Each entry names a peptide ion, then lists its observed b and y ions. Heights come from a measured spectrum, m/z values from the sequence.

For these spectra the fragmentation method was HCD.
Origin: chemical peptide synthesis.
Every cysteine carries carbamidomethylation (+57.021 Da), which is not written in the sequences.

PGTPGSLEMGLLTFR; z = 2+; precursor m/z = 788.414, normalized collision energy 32
155.081 0.48 [b2]
175.119 0.08 [y1]
256.129 0.47 [b3]
322.187 0.05 [y2]
423.235 0.12 [y3]
497.235 0.02 [b6]
536.319 0.12 [y4]
610.320 0.02 [b7]
649.403 0.06 [y5]
660.853 1.00 [y12++]
706.425 0.33 [y6]
711.376 0.13 [y13++]
739.362 0.02 [b8]
837.465 0.37 [y7]
966.508 0.41 [y8]
1079.592 0.21 [y9]
1166.624 0.22 [y10]
1223.645 0.31 [y11]
1320.698 0.76 [y12]
1421.746 0.03 [y13]
1478.767 0.10 [y14]

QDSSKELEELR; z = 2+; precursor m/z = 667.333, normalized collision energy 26
175.119 0.21 [y1]
244.093 0.30 [b2]
288.203 0.83 [y2]
331.125 0.14 [b3]
417.246 0.32 [y3]
418.157 0.08 [b4]
458.759 0.14 [y7++]
502.275 0.12 [y8++]
545.791 0.99 [y9++]
546.288 0.73 [y4]
603.304 0.35 [y10++]
675.294 0.07 [b6]
788.415 1.00 [y6]
916.510 0.29 [y7]
1003.542 0.30 [y8]
1046.464 0.18 [b9]
1090.574 0.46 [y9]
1159.548 0.03 [b10]
1205.601 0.07 [y10]

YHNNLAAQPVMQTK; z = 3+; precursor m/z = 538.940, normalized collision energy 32
147.113 0.06 [y1]
248.160 0.09 [y2]
301.130 0.10 [b2]
321.653 0.07 [b5++]
352.194 0.28 [y6++]
357.172 0.09 [b6++]
376.219 0.07 [y3]
392.690 0.03 [b7++]
415.172 0.04 [b3]
507.260 0.28 [y4]
529.215 0.24 [b4]
606.328 0.13 [y5]
642.299 0.27 [b5]
703.381 1.00 [y6]
713.337 0.35 [b6]
784.374 0.16 [b7]
831.439 0.02 [y7]
902.476 0.05 [y8]
912.432 0.06 [b8]

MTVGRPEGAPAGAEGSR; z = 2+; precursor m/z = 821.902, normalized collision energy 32
175.119 0.17 [y1]
233.095 0.06 [b2]
319.172 0.33 [y3]
545.286 0.39 [b5]
549.762 0.11 [y12++]
656.324 0.06 [y14++]
744.363 0.22 [y8]
771.382 0.22 [b7]
815.401 0.06 [y9]
872.422 0.39 [y10]
899.440 0.22 [b9]
1067.530 0.06 [b11]
1098.517 1.00 [y12]
1195.589 0.11 [b13]
1324.631 0.39 [b14]
1468.685 0.06 [b16]